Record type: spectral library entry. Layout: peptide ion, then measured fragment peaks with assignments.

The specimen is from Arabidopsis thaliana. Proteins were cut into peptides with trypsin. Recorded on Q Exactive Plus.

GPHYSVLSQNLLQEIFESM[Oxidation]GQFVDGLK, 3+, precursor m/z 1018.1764
101.071 326 imm. Q
110.071 180 imm. H
120.080 777 imm. F
129.101 315 y1-H2O+
130.086 296 y1-NH3+
136.075 194 imm. Y
147.112 665 y1+
175.119 174
200.138 201 int. NL-CO
215.139 93 int. EI-CO
216.098 296 int. SQ
228.134 212 int. NL
230.111 134 int. QE-CO
242.150 426 int. LQ
243.107 190 int. QN
243.132 165 int. EI
258.106 415 int. QE
277.119 197 int. FE
317.215 646 y3+
330.137 247 int. SQN
341.213 155
360.154 88
371.191 467 int. LQE
432.245 999 y4+
443.224 202 int. LSQN
455.198 91 b4+
531.310 458 y5+
598.803 168 b11++
599.304 217 b11++ iso1
613.308 93 a6+
623.283 190 b6-H2O+
641.303 224 b6+
678.377 603 y6+
754.384 453 b7+
783.890 195 b14++
806.433 148 y7+
841.420 171 b8+
863.446 930 y8+
946.486 198
969.462 193 b9+
1006.481 162
1010.494 370 y9+
1033.518 433 y18-H2O++
1083.520 447 b10+
1097.518 750 y10+
1162.568 283 y11-CH4SO+
1196.610 559 b11+
1197.587 144 y21-H2O++
1198.609 157
1208.551 206 y11-H2O+
1226.577 491 y11+
1227.598 291
1309.659 807 b12+
1311.632 152
1373.641 984 y12+
1422.716 86 y13-CH4SO+
1437.749 205 b13+
1438.732 158
1486.695 163 y13+
1488.709 86
1551.777 168
1566.787 139 b14+
1615.732 202 y14+
1680.844 92
Posterior probability: 0.99

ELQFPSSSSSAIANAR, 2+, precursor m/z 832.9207
101.071 334 imm. Q
102.055 18 a1+
120.081 52 imm. F
129.066 50
129.103 40
136.076 23
147.077 26
147.112 19
157.097 17 int. PS-CO
175.119 51 y1+
185.093 33 int. PS
197.127 111
215.140 124 a2+
217.132 17 int. FP-CO
225.122 169 b2-H2O+
230.129 26
231.112 49
242.150 88 int. LQ
243.132 67 b2+
244.164 12
245.129 17 int. FP
246.156 33 y2+
248.139 105 int. QF-CO
254.117 15
258.124 20
260.160 30
270.141 14
276.133 64 int. QF
277.116 18
325.187 32
343.199 25 a3+
353.179 470 b3-H2O+
360.201 37 y3+
371.191 434 b3+
373.194 13
399.201 15
405.176 13
417.213 39
431.234 96 y4+
472.257 14
473.242 15 y10-H2O++
490.269 29
500.251 41 b4-H2O+
518.258 63 b4+
544.315 36 y5+
565.281 16 y12-H2O++
574.289 130 y12++
575.299 20
615.354 32 y6+
647.825 76 y13++
702.382 48 y7+
702.855 26 y14-H2O++
703.374 22
789.423 71 y8+
876.445 89 y9+
963.482 83 y10+
1050.526 105 y11+
1129.560 37 y12-H2O+
1131.537 16
1147.562 999 y12+
1147.779 14
1149.593 168
1294.642 162 y13+
1296.632 47
Posterior probability: 0.99

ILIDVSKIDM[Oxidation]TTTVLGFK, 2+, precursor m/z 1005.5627
120.080 218 imm. F
129.102 412 y1-H2O+
130.086 135 y1-NH3+
136.075 77
147.112 352 y1+
175.119 93
187.107 66 int. VS
199.180 598 a2+
201.122 55 int. TV
213.160 57 int. VL
216.133 188 int. SK
227.173 999 b2+
229.118 108 int. ID
294.181 253 y2+
328.182 250 int. IDV
340.259 104 b3+
342.202 226 int. LID
351.202 664 y3+
413.279 89
415.220 92 int. IDVS
428.283 48 int. VSKI
441.265 421 int. LIDV
455.281 464 b4+
464.286 499 y4+
526.364 148
528.302 87
543.315 75
554.351 182 b5+
563.346 102 y5+
623.372 55 b6-H2O+
641.386 82 b6+
664.402 95 y6+
715.372 51 b13-H2O++
728.878 103 y13++
765.447 95 y7+
769.479 110 b7+
778.424 56 y14++
778.925 67 y14++ iso1
835.936 93 y15++
860.473 62 y16-CH4SO++
864.552 53 b8-H2O+
866.492 96 y8+
882.552 177 b8+
883.580 93
892.482 89 y16++
893.470 55
949.531 134 y9-CH4SO+
973.570 429
996.561 59 precursor-H2O++
997.577 128 b9+
1013.512 103 y9+
1064.553 263 y10-CH4SO+
1065.575 97
1128.546 250 y10+
1177.636 219 y11-CH4SO+
1241.656 206 y11+
1305.748 118
1369.731 108 y12+
1392.768 225 y13-CH4SO+
1393.746 155
1456.760 243 y13+
1606.869 74 y15-CH4SO+
1670.832 80 y15+
1671.860 49
Posterior probability: 0.99

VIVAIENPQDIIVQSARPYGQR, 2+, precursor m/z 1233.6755
126.054 66
129.102 122
136.075 67 imm. Y
138.055 145
168.065 38
175.118 473 y1+
185.163 77 a2+
201.121 38
204.086 204
213.158 203 b2+
284.195 132 int. IVA
303.179 38 y2+
312.224 212 b3+
341.147 83
355.270 73 a4+
360.199 66 y3+
383.264 424 b4+
397.283 75
496.344 207 b5+
512.308 70
526.316 41
603.288 39 y5-NH3+
620.308 447 y5+
625.379 149 b6+
694.387 999 y12++
739.424 173 b7+
740.439 38
759.392 42 y6-NH3+
847.446 39 y7+
864.449 258 y15++
865.466 83
912.958 83 y16-NH3++
913.979 64
917.445 127 y8-NH3+
921.490 502 y16++
922.471 172
969.975 81
1010.458 66
1045.499 88 y9-NH3+
1046.526 62
1062.539 113 y9+
1079.565 183 b10+
1127.572 41 y20++
1144.574 114 y10-NH3+
1145.600 40
1192.646 41 b11+
1205.683 64
1212.182 74
1212.665 118
1219.179 60
1219.663 38
1224.680 125 precursor-H2O++
1225.180 493 precursor-NH3++
1225.665 474
1226.145 316
1231.671 73
1387.787 434 y12+
1388.769 354
1389.802 116
1484.735 39
1710.853 133 y15-NH3+
1711.900 140
1824.928 71 y16-NH3+
1847.015 87 b17+
Posterior probability: 0.99